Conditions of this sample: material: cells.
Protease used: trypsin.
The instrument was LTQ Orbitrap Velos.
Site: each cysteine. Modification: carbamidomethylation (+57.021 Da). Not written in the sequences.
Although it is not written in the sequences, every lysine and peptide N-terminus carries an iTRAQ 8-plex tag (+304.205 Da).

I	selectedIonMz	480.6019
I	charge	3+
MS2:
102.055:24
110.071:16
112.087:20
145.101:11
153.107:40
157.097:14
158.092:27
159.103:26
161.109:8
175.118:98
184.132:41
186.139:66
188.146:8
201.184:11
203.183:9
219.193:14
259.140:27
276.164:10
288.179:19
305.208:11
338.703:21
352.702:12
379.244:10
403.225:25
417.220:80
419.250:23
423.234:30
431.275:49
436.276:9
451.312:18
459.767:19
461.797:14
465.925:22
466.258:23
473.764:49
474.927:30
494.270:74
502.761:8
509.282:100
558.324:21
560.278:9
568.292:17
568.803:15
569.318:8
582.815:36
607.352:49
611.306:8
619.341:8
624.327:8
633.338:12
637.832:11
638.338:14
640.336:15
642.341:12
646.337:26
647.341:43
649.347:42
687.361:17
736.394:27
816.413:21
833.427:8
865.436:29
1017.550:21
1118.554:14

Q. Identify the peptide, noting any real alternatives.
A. NREEIAFTR, 99%

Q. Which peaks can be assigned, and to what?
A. Imm-E (102.055), Imm-R-NH3 (112.087), y1-NH3 (158.092), y1 (175.118), y2-NH3 (259.140), y2 (276.164), b2++ (288.179), intact tag (305.208), b3++ (352.702), b4++ (417.220), b1 (419.250), y3 (423.234), b5++ (473.764), precursor-NH3+++ (474.927), y4 (494.270), y8-NH3++ (502.761), b6++ (509.282), b2-NH3 (558.324), b7++ (582.815), y5 (607.352), b8-H2O++ (624.327), b8++ (633.338), b3-NH3 (687.361), y6 (736.394), b4-NH3 (816.413), b4 (833.427), y7 (865.436), b6 (1017.550)

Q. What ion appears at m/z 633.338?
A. The signal at m/z 633.338 is annotated b8++: the first 8 residues (NREEIAFT), charge 2+.

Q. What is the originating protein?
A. Dehydrogenase E1 component domain-containing protein (PTTT1_LOCUS30475, A0A8J9T6E4), residues 87 to 95.

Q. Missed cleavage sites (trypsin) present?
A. Missed cleavage count: 1; located after R2.